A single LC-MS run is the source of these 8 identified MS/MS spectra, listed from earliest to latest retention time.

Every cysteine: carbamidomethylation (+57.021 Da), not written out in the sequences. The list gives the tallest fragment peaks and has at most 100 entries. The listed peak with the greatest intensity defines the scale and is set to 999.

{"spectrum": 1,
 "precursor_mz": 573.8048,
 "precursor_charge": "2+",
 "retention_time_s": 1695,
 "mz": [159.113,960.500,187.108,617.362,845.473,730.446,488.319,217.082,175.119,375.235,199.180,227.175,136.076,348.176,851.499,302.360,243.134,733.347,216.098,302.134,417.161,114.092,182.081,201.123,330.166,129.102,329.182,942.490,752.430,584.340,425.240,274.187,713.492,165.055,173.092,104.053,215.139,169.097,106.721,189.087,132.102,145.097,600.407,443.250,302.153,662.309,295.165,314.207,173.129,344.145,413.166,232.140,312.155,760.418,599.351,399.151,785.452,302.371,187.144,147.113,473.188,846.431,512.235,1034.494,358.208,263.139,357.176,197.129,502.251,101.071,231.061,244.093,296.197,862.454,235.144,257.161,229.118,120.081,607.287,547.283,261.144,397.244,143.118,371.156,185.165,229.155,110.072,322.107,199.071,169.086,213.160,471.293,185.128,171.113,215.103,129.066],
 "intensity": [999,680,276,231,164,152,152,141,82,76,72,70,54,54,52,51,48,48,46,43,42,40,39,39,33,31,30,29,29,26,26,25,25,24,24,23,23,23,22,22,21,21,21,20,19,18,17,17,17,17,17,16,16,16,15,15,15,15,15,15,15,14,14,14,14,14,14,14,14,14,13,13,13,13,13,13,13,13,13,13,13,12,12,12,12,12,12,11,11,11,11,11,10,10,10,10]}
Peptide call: SVDDLELTVR, 0.99
Modifications: none
Precursor mass error: +1.9 ppm
Share of listed intensity explained: 69%
Measured neutral mass: 1145.595 Da
Fragment annotation:
159.113: a_2
169.097: b_2-H2O
173.129: internal TV-CO
175.119: y_1
187.108: b_2
187.144: internal LT-CO
197.129: internal LT-H2O
201.123: internal TV
215.103: internal VD
215.139: internal LT
229.118: internal DL
231.061: internal DD
243.134: internal LE
257.161: y_2-NH3
274.187: y_2
296.197: internal LTV-H2O
302.134: b_3
314.207: internal LTV
344.145: internal DDL
358.208: y_3-NH3
375.235: y_3
399.151: b_4-H2O
417.161: b_4
443.250: internal ELTV
471.293: y_4-NH3
473.188: internal DDLE
488.319: y_4
512.235: b_5-H2O
599.351: y_5-H2O
617.362: y_5
730.446: y_6
845.473: y_7
942.490: y_8-H2O
960.500: y_8

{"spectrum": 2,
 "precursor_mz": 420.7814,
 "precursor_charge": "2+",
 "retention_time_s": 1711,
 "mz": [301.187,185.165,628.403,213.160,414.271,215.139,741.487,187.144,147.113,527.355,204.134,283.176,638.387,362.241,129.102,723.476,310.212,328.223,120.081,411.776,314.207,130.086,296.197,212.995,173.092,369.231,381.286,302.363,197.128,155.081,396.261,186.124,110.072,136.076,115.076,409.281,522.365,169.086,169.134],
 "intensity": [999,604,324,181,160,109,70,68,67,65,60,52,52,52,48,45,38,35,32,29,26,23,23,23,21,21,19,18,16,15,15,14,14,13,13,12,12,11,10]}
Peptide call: VLTLLPGK, 0.99
Modifications: none
Precursor mass error: +0.2 ppm
Share of listed intensity explained: 93%
Measured neutral mass: 839.548 Da
Fragment annotation:
129.102: y_1-H2O
130.086: y_1-NH3
147.113: y_1
155.081: internal PG
185.165: a_2
186.124: y_2-H2O
187.144: internal LT-CO
197.128: internal LT-H2O
204.134: y_2
213.160: b_2
215.139: internal LT
283.176: y_3-H2O
296.197: b_3-H2O
301.187: y_3
310.212: internal LTL-H2O
314.207: b_3
328.223: internal LTL
362.241: y_7-H2O++
396.261: y_4-H2O
409.281: b_4-H2O
411.776: prec-H2O++
414.271: y_4
522.365: b_5-H2O
527.355: y_5
628.403: y_6
723.476: y_7-H2O
741.487: y_7

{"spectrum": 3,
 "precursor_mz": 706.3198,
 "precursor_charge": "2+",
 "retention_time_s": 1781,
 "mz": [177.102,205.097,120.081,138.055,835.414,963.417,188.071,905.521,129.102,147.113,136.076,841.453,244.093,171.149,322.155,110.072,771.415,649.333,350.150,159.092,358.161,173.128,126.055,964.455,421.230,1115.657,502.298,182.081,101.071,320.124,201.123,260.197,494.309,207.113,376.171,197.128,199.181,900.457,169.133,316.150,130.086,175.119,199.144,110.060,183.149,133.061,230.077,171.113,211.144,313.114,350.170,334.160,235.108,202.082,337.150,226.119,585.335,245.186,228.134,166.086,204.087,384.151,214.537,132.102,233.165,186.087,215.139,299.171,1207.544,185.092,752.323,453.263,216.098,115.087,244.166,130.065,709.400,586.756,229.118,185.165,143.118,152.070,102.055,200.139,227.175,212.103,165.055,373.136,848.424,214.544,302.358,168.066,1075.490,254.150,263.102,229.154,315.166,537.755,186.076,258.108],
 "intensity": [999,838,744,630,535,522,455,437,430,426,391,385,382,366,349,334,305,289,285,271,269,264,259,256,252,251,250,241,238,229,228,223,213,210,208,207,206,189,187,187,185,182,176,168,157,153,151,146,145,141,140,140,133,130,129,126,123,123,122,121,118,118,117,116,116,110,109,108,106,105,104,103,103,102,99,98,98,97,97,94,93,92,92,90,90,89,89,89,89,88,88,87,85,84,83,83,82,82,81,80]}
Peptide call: GFDQEWM[Oxidation]NQLK, 0.99
Modifications: oxidation on M7
Precursor mass error: +0.9 ppm
Share of listed intensity explained: 34%
Measured neutral mass: 1410.625 Da
Fragment annotation:
101.071: Imm-Q
102.055: Imm-E
120.081: Imm-F
129.102: y_1-H2O
130.086: y_1-NH3
147.113: y_1
159.092: Imm-W
177.102: a_2
205.097: b_2
260.197: y_2
320.124: b_3
373.136: internal DQE
502.298: y_4
537.755: y_8-H2O++
585.335: y_5-CH4SO
649.333: y_5
771.415: y_6-CH4SO
835.414: y_6
900.457: y_7-CH4SO
964.455: y_7
1075.490: y_8-NH3
1207.544: y_9

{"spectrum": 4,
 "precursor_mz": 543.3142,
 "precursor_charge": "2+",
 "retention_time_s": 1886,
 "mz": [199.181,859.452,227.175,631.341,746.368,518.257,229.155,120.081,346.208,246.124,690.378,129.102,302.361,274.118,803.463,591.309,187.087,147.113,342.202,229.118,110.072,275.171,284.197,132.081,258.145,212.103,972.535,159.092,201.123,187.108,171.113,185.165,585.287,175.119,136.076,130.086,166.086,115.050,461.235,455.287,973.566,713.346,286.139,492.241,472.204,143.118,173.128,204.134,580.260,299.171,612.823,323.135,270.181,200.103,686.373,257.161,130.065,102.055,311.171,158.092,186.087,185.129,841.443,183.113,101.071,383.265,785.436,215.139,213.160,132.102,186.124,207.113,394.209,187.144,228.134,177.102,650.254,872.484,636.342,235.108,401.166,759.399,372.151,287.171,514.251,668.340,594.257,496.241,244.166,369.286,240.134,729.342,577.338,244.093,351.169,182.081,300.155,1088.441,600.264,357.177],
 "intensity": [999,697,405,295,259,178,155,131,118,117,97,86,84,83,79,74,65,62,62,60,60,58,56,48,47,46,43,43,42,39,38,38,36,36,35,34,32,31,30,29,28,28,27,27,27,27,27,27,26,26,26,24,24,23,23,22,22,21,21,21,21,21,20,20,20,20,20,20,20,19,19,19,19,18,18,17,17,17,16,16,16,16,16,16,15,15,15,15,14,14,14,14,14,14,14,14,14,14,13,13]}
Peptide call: LILDLGDAQK, 0.99
Modifications: none
Precursor mass error: +0.9 ppm
Share of listed intensity explained: 62%
Measured neutral mass: 1084.614 Da
Fragment annotation:
101.071: Imm-Q
129.102: y_1-H2O
130.086: y_1-NH3
143.118: internal LG-CO
147.113: y_1
171.113: internal LG
199.181: a_2
200.103: internal AQ
201.123: internal LD-CO
227.175: b_2
229.118: internal LD
244.093: internal GDA
257.161: y_2-H2O
258.145: y_2-NH3
275.171: y_2
286.139: internal DLG
342.202: internal ILD
346.208: y_3
357.177: internal LGDA
372.151: internal GDAQ
401.166: internal DLGD
455.287: b_4
461.235: y_4
518.257: y_5
631.341: y_6
729.342: y_7-NH3
746.368: y_7
841.443: y_8-H2O
859.452: y_8
972.535: y_9

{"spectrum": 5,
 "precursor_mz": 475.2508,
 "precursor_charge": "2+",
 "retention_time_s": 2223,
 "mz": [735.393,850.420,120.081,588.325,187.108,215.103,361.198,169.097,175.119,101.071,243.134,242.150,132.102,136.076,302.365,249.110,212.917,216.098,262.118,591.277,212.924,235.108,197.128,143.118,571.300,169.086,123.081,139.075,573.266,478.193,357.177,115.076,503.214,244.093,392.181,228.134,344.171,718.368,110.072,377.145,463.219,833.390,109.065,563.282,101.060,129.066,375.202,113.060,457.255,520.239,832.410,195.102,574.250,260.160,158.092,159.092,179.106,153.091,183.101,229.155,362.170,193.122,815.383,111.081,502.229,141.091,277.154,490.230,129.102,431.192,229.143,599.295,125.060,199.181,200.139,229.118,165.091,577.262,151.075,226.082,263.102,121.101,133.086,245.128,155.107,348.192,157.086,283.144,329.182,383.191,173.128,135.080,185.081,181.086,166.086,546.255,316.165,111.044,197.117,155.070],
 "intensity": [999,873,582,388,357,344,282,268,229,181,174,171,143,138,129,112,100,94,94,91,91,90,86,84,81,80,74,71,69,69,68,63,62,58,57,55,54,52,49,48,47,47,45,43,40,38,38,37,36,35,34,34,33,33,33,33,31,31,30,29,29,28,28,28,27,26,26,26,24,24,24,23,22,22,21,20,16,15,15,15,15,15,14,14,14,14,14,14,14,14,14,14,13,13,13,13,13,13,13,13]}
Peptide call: VDFNLWR, 0.98
Modifications: none
Precursor mass error: +5.6 ppm
Share of listed intensity explained: 56%
Measured neutral mass: 948.487 Da
Fragment annotation:
120.081: Imm-F
158.092: y_1-NH3
159.092: Imm-W
175.119: y_1
187.108: a_2
200.139: internal NL-CO
215.103: b_2
228.134: internal NL
235.108: internal DF-CO
262.118: internal FN
263.102: internal DF
344.171: y_2-NH3
361.198: y_2
362.170: b_3
375.202: internal FNL
377.145: internal DFN
457.255: y_3-NH3
490.230: internal DFNL
571.300: y_4-NH3
588.325: y_4
718.368: y_5-NH3
735.393: y_5
832.410: y_6-H2O
833.390: y_6-NH3
850.420: y_6

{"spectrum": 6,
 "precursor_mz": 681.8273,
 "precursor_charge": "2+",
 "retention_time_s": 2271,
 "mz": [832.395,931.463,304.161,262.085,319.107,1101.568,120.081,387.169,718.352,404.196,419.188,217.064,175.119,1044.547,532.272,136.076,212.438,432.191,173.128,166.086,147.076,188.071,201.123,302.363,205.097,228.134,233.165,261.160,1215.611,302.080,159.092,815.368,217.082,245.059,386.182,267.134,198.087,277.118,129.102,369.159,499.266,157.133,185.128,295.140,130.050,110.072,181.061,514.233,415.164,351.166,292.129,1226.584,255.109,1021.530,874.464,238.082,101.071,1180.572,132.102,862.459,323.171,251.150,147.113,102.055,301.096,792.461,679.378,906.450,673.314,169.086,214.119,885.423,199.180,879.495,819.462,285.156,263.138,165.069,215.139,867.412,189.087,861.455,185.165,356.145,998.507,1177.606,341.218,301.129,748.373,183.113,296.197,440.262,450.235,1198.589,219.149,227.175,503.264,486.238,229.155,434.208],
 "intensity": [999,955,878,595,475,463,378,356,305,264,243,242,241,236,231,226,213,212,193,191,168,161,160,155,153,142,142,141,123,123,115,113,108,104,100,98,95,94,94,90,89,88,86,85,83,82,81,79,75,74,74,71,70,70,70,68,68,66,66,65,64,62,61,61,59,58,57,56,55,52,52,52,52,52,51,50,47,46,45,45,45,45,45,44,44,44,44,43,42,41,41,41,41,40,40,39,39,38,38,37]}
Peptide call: M[Oxidation]NGLVNWLDER, 0.99
Modifications: oxidation on M1
Precursor mass error: +0.2 ppm
Share of listed intensity explained: 54%
Measured neutral mass: 1361.640 Da
Fragment annotation:
102.055: Imm-E
159.092: Imm-W
175.119: y_1
198.087: b_2-CH4SO
214.119: internal VN
245.059: b_2-NH3
255.109: b_3-CH4SO
262.085: b_2
285.156: internal NGL
301.096: b_3-H2O
301.129: internal NW
302.080: b_3-NH3
304.161: y_2
319.107: b_3
351.166: y_5-NH3++
404.196: a_4
415.164: b_4-NH3
419.188: y_3
432.191: b_4
514.233: b_5-NH3
532.272: y_4
673.314: prec-NH3++
718.352: y_5
815.368: y_6-NH3
832.395: y_6
931.463: y_7
1044.547: y_8
1101.568: y_9
1198.589: y_10-NH3
1215.611: y_10

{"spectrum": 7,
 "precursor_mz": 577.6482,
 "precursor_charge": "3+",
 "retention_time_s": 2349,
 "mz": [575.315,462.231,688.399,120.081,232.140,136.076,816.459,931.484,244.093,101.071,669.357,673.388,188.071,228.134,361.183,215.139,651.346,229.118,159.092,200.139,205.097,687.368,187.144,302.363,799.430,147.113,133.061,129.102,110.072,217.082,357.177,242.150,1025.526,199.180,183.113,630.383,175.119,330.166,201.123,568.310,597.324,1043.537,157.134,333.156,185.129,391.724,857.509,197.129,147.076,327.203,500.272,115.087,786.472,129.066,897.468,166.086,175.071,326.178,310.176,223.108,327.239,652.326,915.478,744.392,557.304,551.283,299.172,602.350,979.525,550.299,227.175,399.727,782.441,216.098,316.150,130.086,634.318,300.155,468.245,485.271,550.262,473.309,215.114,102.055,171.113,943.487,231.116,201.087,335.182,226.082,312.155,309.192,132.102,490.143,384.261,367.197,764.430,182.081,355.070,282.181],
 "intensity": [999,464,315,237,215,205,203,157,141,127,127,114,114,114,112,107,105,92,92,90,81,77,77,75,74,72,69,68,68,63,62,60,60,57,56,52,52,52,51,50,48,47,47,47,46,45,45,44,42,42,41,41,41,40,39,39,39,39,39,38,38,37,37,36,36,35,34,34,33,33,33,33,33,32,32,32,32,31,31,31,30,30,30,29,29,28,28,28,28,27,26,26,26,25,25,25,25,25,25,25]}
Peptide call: QVVGTTTLDQIITEGR, 0.99
Modifications: none
Precursor mass error: +1.0 ppm
Share of listed intensity explained: 61%
Measured neutral mass: 1729.923 Da
Fragment annotation:
101.071: a_1
102.055: Imm-E
175.119: y_1
187.144: internal TL-CO
197.129: internal TL-H2O
199.180: internal II-CO
200.139: a_2
201.123: internal LD-CO
215.114: y_2-NH3
215.139: internal TL
216.098: internal DQ-CO
223.108: y_4-NH3++
227.175: internal II
228.134: b_2
229.118: internal LD
232.140: y_2
242.150: internal QI
244.093: internal DQ
309.192: b_3-H2O
310.176: b_3-NH3
312.155: internal TLD-H2O
327.203: b_3
330.166: internal TLD
357.177: internal LDQ
361.183: y_3
367.197: b_4-NH3
399.727: y_7-H2O++
462.231: y_4
468.245: b_5-NH3
485.271: b_5
557.304: y_5-H2O
568.310: b_6-H2O
575.315: y_5
669.357: b_7-H2O
687.368: b_7
688.399: y_6
782.441: b_8-H2O
799.430: y_7-NH3
816.459: y_7
897.468: b_9-H2O
915.478: b_9
931.484: y_8
1025.526: b_10-H2O
1043.537: b_10

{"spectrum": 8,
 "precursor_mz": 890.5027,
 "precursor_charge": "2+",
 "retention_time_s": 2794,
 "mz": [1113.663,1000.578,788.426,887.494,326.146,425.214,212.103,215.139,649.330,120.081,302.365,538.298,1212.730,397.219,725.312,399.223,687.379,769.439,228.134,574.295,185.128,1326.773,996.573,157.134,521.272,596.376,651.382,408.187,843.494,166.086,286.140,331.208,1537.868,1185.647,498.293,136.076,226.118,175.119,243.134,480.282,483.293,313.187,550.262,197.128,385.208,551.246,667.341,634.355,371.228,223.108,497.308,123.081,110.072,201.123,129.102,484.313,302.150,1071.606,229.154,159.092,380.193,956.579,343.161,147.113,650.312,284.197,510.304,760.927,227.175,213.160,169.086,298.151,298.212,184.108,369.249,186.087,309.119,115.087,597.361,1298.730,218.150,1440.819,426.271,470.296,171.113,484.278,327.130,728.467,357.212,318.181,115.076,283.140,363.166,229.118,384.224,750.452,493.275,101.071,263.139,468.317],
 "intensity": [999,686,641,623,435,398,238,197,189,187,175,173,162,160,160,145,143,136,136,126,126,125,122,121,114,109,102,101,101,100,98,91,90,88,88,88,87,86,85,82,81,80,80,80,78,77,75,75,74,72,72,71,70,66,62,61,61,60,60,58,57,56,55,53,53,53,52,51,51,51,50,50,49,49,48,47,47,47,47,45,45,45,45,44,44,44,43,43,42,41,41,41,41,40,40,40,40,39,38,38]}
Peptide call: ELPNNVLLVTLNEGVR, 0.99
Modifications: none
Precursor mass error: +1.0 ppm
Share of listed intensity explained: 58%
Measured neutral mass: 1778.991 Da
Fragment annotation:
175.119: y_1
184.108: internal PN-CO
201.123: internal VT
212.103: internal PN
213.160: internal VL
215.139: a_2
227.175: internal LL
228.134: internal LN
243.134: b_2
286.140: internal EGV
326.146: internal PNN
331.208: y_3
425.214: internal PNNV
538.298: internal PNNVL
550.262: b_5-H2O
551.246: b_5-NH3
574.295: y_5
649.330: b_6-H2O
650.312: b_6-NH3
651.382: internal PNNVLL
667.341: b_6
687.379: y_6
760.927: y_14-NH3++
769.439: y_14++
788.426: y_7
887.494: y_8
1000.578: y_9
1113.663: y_10
1212.730: y_11
1326.773: y_12
1440.819: y_13
1537.868: y_14

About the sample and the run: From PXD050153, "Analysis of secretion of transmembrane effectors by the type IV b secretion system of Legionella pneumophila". Sample origin: Legionella pneumophila. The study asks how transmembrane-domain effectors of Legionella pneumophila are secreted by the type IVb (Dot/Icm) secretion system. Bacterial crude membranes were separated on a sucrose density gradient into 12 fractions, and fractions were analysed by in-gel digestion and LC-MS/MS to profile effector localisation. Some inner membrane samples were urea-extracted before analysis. Digestion was done with trypsin. Acquired on Q Exactive with HCD.